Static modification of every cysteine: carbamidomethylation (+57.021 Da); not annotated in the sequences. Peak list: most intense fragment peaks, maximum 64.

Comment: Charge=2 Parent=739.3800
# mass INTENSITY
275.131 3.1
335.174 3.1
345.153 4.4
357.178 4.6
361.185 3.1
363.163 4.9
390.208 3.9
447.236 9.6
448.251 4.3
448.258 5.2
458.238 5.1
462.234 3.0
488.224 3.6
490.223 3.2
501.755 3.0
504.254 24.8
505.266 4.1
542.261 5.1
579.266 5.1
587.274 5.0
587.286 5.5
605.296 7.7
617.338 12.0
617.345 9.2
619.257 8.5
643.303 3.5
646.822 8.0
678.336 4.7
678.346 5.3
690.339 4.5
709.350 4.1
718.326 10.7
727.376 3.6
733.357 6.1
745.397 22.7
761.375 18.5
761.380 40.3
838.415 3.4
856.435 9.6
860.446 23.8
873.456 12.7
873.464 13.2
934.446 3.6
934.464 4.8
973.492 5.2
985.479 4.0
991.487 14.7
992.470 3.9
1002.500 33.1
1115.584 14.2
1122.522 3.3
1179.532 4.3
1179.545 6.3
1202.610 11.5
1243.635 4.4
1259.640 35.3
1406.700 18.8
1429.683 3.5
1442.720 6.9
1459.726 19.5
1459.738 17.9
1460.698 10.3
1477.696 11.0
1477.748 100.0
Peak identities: y3 390.21 | y4 447.24 | y5 504.25 | y6 617.34 | y7 745.40 | y8 873.46 | y9 1002.50 | y9++ 501.76 | y10 1115.58 | y11 1202.61 | y12 1259.64 | y13 1406.70 | b4 363.16 | b6 605.30 | b7 733.36 | y8-NH3 856.44 | y9-NH3 985.48 | b4-H2O 345.15 | b5-H2O 458.24 | b6-H2O 587.29 | precursor 1477.75
Putative IDs:
1. AFGSLEQQLGGGWK (0.99)
Elemental formula: C67H100N18O20; Error: +6.3 ppm; Explained intensity: 51%; Backbone bonds with an ion: 11 of 13; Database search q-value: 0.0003; Measured neutral mass: 1476.745 Da; Stretches of unproven order: G12-K14
Apparently also in the isolation window: GELGMMVGTLEEGR (2+), giving b4 357.18 | y3 361.19 | y4 490.22 | b6 619.26 | b7 718.33 | y7 761.38 | y8 860.45 | y9 991.49 | y10 1122.52 | y11 1179.55

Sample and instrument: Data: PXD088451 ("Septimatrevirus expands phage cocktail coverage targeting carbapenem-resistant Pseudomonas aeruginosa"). Enzyme: trypsin. Recorded on timsTOF HT.